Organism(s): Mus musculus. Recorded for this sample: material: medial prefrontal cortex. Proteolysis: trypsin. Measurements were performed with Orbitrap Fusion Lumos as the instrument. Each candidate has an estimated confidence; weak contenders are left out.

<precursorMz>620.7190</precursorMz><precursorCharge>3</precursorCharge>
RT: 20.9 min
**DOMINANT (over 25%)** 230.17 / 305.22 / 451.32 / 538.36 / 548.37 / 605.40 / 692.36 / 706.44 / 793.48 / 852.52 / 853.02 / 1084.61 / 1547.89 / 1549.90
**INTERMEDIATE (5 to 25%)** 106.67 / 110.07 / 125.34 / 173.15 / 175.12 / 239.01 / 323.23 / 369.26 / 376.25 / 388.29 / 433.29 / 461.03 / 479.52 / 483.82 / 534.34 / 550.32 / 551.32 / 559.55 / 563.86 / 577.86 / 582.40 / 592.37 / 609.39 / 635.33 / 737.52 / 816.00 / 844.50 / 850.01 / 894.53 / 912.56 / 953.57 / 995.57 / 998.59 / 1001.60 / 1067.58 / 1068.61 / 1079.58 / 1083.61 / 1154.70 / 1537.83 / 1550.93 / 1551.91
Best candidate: (tmtpro)-K(tmtpro)QTTSPASK(tmtpro) (99%)
Formula: C63[13C]21H145N15[15N]6O24; Calculated monoisotopic mass: 1859.1298 Da; Bond coverage: 8 of 8; Order not shown by the fragments: none
Marked peaks: cleaved tag (305.22), b1++ (369.26), b2++ (433.29), y1 (451.32), b3++ (483.82), b4++ (534.34), y2 (538.36), b5++ (577.86), y3-NH3 (592.37), y3 (609.39), y4 (706.44), b1 (737.52), y5 (793.48), y6 (894.53), y7 (995.57), b5 (1154.70)